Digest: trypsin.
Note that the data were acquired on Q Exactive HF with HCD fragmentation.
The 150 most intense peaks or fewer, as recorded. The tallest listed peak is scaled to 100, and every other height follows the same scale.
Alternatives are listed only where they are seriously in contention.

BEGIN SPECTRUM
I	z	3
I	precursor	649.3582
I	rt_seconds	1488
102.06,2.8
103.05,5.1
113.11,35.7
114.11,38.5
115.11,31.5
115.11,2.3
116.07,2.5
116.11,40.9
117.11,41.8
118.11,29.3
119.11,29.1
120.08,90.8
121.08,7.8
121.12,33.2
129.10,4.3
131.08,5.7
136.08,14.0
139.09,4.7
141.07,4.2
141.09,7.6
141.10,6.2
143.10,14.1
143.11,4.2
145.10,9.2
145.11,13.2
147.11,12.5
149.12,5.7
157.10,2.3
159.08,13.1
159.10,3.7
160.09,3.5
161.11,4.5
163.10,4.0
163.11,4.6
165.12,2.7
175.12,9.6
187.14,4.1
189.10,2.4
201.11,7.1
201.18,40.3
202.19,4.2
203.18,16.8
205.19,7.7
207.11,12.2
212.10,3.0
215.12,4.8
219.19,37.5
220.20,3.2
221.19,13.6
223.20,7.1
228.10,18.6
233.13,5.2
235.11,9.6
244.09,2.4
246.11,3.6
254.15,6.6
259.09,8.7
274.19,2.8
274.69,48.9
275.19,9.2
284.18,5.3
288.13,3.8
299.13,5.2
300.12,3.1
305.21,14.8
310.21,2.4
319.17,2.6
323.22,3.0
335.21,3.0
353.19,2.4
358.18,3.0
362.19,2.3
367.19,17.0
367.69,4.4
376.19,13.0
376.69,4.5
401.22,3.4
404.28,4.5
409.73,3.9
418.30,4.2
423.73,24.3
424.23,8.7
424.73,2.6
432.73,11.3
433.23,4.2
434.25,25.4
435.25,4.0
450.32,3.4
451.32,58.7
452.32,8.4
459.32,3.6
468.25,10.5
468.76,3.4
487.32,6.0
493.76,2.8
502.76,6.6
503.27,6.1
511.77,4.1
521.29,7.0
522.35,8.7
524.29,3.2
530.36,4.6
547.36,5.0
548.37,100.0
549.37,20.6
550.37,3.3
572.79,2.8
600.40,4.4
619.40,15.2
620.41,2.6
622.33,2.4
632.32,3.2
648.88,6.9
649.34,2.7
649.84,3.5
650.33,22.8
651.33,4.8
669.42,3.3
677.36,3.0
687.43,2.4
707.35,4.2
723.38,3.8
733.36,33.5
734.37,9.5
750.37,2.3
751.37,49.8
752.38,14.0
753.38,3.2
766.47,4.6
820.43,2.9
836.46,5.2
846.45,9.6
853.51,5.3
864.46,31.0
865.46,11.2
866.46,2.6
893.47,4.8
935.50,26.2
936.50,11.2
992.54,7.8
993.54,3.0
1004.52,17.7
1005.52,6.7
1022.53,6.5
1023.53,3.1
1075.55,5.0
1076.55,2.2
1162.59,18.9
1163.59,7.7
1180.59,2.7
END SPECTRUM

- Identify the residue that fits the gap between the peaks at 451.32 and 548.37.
  The spacing of 97.05 matches proline (P), whose residue mass is 97.05.

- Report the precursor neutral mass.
  1945.053 Da, from (m/z − 1.00728) × 3.

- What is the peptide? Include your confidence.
  * (itraq8)-ESETLASASFAPK(itraq8)	0.99

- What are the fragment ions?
  548.37,y2
451.32,y1
751.37,b4
274.69,y2^2+
117.11,reporter ion
116.11,reporter ion
114.11,reporter ion
113.11,reporter ion
733.36,b4-H2O
121.12,reporter ion
115.11,reporter ion
864.46,b5
118.11,reporter ion
119.11,reporter ion
935.50,b6
434.25,b1
549.37,y2 isotope
1162.59,b9-H2O
228.10,int. SAS-H2O
1004.52,b7-H2O
619.40,y3
305.21,intact tag
752.38,b4 isotope
159.08,int. AS
207.11,int. SF-CO
865.46,b5 isotope
936.50,b6 isotope
846.45,b5-H2O
235.11,int. SF
734.37,b4-H2O isotope
275.19,y2^2+ isotope
452.32,y1 isotope
1163.59,b9-H2O isotope
521.29,b2
1005.52,b7-H2O isotope
1022.53,b7
503.27,b2-H2O
131.08,int. AS-CO
853.51,y5
836.46,a5
1075.55,b8-H2O
530.36,y2-H2O
766.47,y4
141.07,int. AS-H2O
435.25,b1 isotope
723.38,a4
246.11,int. SAS
550.37,y2 2nd isotope
753.38,b4 2nd isotope
632.32,b3-H2O
1023.53,b7 isotope
102.06,Imm-E
1180.59,b9
866.46,b5 2nd isotope
620.41,y3 isotope
622.33,a3
310.21,y3^2+
115.11,reporter ion
1076.55,b8-H2O isotope

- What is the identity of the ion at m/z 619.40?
  Peak m/z 619.40 -> y3: the last 3 residues (APK), charge 1+.

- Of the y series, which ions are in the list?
  y1, y2, y3, y4 and y5.

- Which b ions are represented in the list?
  b1, b2, b4, b5, b6, b7 and b9.